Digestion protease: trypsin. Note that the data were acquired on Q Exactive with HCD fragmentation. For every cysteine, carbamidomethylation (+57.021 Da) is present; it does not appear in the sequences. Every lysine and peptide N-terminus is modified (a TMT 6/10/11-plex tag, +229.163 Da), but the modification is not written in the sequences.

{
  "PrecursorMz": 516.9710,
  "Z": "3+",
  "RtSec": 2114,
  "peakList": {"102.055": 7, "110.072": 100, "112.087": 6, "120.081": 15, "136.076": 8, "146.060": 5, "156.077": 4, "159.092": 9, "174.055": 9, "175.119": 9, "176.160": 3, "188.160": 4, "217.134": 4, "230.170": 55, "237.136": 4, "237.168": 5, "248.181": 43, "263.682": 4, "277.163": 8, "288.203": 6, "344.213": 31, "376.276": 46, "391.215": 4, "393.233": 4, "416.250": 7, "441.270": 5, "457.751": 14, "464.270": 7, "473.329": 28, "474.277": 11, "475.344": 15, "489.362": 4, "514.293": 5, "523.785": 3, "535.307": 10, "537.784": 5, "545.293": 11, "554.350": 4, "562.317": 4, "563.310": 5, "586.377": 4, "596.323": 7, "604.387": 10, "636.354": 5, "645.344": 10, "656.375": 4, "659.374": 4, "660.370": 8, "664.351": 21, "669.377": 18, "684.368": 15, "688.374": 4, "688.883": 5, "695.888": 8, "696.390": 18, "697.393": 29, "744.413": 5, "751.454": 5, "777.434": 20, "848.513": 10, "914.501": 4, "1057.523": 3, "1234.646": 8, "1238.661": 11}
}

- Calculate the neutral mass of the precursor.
  1547.891 Da, where the mass equals 3 times (m/z − 1.00728).

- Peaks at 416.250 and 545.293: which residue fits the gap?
  The distance between the peaks is 129.043, which fits the residue mass of glutamate (E), 129.043.

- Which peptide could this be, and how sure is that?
  WERPFEVK
Confidence: confident, 99%
Other contenders: none

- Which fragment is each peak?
  230.170: whole tag, 376.276: y1, 120.081: Imm-F, 475.344: y2, 684.368: b3-17, 545.293: b2, 848.513: y5, 604.387: y3, 159.092: Imm-W, 416.250: b1, 102.055: Imm-E, 112.087: Imm-R-17, 751.454: y4, 537.784: b6^2, 391.215: b4-17^2, 586.377: y3-18, 1057.523: b6-17

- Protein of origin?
  Alpha-1-antitrypsin (SERPINA1, P01009), residues 218 to 225.

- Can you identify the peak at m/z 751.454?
  m/z 751.454 is identified as y4, representing the last 4 residues (FEVK), charge 1+.

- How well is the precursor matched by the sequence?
  Calculated m/z: 516.9695; error: +3.0 ppm.